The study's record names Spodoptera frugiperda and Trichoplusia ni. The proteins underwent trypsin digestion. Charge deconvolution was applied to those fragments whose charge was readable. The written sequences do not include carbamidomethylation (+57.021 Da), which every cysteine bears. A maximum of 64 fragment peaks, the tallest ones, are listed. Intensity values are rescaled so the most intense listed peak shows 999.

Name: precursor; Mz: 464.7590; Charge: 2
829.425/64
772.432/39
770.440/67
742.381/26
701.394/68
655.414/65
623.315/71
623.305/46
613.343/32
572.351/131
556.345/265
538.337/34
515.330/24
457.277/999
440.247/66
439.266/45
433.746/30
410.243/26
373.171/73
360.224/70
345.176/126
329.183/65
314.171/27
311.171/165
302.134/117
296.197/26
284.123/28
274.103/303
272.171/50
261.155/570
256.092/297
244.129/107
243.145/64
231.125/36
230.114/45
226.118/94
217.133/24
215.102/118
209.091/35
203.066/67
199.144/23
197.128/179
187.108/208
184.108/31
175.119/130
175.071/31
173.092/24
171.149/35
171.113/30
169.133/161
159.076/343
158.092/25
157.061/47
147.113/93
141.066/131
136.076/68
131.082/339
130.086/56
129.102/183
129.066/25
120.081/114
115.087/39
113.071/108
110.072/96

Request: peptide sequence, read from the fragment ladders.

Neutral precursor mass: 927.503 Da, from m/z 464.7590 at charge 2+.

For the y series, read from the C-terminus and start from water plus a proton (19.018):
y1 147.113: +128.095 = K
y2 261.155: +114.042 = N
y3 360.224: +99.069 = V
y4 457.277: +97.053 = P
y5 556.345: +99.068 = V
y6 655.414: +99.069 = V
y7 770.440: +115.026 = D
Remainder from the last y ion to MH+: 158.07 = a gap, perhaps A + S, or G + T

From the N-terminus, the b series, with one proton (1.007) as its origin:
b2 159.076: +158.069 = a gap, perhaps A + S, or G + T
b3 274.103: +115.027 = D
b4 373.171: +99.068 = V

Result: [158.069]DVVPVNK, incomplete where a mass is shown.

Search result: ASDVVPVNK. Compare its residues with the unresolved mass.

158.069 = AS (calculated 158.069)
The peptide's calculated mass is 927.503 Da.

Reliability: 99%
Interpreted peaks: 129.102 -> y1-H2O; 130.086 -> y1-NH3; 131.082 -> a2; 141.066 -> b2-H2O; 147.113 -> y1; 159.076 -> b2; 169.133 -> internal VP-CO; 171.149 -> internal VV-CO; 175.071 -> internal SD-CO; 187.108 -> internal DV-CO; 197.128 -> internal VP; 199.144 -> internal VV; 203.066 -> internal SD; 215.102 -> internal DV; 243.145 -> y2-H2O; 244.129 -> y2-NH3; 256.092 -> b3-H2O; 261.155 -> y2; 274.103 -> b3; 284.123 -> internal SDV-H2O; 296.197 -> internal VVP; 302.134 -> internal SDV; 311.171 -> internal PVN; 314.171 -> internal DVV; 345.176 -> a4; 360.224 -> y3; 373.171 -> b4; 439.266 -> y4-H2O; 440.247 -> y4-NH3; 457.277 -> y4; 556.345 -> y5; 655.414 -> y6; 770.440 -> y7